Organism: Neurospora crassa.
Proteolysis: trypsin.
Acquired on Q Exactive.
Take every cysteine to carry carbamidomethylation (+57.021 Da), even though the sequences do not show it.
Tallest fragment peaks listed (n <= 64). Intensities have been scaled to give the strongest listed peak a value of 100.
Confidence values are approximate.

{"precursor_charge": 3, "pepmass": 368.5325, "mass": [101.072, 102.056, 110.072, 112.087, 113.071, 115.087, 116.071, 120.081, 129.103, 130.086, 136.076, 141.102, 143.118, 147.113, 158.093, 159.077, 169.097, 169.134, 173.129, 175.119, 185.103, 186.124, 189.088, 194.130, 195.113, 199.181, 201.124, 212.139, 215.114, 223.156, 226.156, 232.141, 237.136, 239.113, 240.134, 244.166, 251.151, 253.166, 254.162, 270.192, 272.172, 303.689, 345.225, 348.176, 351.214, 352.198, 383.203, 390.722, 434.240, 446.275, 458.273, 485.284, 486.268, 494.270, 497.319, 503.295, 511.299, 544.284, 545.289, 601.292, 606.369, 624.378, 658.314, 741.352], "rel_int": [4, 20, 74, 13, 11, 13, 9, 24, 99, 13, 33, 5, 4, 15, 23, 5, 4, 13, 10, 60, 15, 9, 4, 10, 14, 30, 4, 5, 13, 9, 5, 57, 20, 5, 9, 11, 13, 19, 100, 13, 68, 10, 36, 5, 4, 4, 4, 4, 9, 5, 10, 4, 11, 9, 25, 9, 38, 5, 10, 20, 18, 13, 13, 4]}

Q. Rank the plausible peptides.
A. LRSEDGTLGR [99%]

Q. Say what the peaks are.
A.
- 175.12: y1
- 232.14: y2
- 345.23: y3
- 158.09: y1-17
- 102.06: Imm-E
- 601.29: b5
- 253.17: b2-17
- 112.09: Imm-R-17
- 215.11: y2-17
- 270.19: b2
- 658.31: b6
- 486.27: b4
- 458.27: a4
- 503.30: y5
- 446.28: y4
- 741.35: b7-18
- 485.28: y5-18

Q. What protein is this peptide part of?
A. Fe-S cluster assembly protein dre2 (dre2, Q871G3), residues 116 to 125.

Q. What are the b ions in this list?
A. b2, b4, b5 and b6.